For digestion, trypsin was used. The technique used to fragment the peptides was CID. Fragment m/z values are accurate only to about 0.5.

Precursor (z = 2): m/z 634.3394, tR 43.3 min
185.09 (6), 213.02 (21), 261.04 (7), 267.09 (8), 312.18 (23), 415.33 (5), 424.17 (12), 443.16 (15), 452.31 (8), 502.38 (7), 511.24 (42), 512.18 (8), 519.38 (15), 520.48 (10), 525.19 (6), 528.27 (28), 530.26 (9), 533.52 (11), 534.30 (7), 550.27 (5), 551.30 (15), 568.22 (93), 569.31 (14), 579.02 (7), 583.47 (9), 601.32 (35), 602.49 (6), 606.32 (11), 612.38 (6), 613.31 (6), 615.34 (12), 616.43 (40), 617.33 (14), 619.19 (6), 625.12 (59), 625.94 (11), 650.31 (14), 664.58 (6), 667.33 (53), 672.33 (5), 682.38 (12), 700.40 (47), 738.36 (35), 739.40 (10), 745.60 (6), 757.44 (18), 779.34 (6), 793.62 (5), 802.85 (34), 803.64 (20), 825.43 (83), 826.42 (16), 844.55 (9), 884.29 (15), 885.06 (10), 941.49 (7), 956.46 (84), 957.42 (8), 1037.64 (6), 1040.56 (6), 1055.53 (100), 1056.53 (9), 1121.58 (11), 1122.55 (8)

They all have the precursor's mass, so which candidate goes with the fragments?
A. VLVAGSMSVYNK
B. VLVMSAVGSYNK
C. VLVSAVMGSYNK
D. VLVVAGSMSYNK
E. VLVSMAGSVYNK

Answer: B

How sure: 0.99
What each peak is: 1055.53: y10 | 568.22: y5 | 956.46: y9 | 825.43: y8 | 625.12: prec-H2O²⁺ | 667.33: y6 | 700.40: b7 | 511.24: y4 | 738.36: y7 | 601.32: b6 | 528.27: y10²⁺ | 312.18: b3 | 213.02: b2 | 757.44: b8 | 519.38: y10-H2O²⁺ | 551.30: y5-NH3 | 443.16: b4 | 650.31: y6-NH3 | 569.31: y5 M+1 | 682.38: b7-H2O | 424.17: y3 | 1121.58: b11 | 1056.53: y10 M+1 | 530.26: b5 | 844.55: b9 | 512.18: y4 M+1 | 957.42: y9 M+1 | 1122.55: b11 M+1 | 502.38: a5 | 261.04: y2 | 602.49: b6 M+1 | 1037.64: y10-H2O | 185.09: a2 | 550.27: y5-H2O | 672.33: a7 | 415.33: a4